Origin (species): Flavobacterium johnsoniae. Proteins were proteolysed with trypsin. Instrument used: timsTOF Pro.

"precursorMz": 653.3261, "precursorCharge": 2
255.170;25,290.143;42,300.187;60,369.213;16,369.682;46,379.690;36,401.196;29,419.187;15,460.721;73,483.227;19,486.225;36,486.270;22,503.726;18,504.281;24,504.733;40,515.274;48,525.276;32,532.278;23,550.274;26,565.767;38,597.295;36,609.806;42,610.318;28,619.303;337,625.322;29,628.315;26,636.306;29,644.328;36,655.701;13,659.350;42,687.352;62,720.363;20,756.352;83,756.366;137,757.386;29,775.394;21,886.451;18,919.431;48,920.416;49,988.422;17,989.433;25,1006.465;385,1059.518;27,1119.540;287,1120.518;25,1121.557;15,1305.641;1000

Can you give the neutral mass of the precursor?
The neutral mass is 1304.638 Da, from (m/z − 1.00728) × 2.

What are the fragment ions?
m/z 290.143: y2
m/z 300.187: b3
m/z 369.213: b4-H2O
m/z 369.682: y6-H2O++
m/z 419.187: y3
m/z 503.726: y8++
m/z 532.278: y4
m/z 609.806: y10++
m/z 619.303: y5
m/z 644.328: parent-H2O++
m/z 659.350: a6
m/z 687.352: b6
m/z 756.366: y6
m/z 919.431: y7
m/z 989.433: y8-NH3
m/z 1006.465: y8
m/z 1119.540: y9
m/z 1305.641: parent

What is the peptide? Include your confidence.
SVISYHSLEDR
Match confidence: 99%

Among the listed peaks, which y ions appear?
y2, y3, y4, y5, y6, y7, y8, y9 and y10.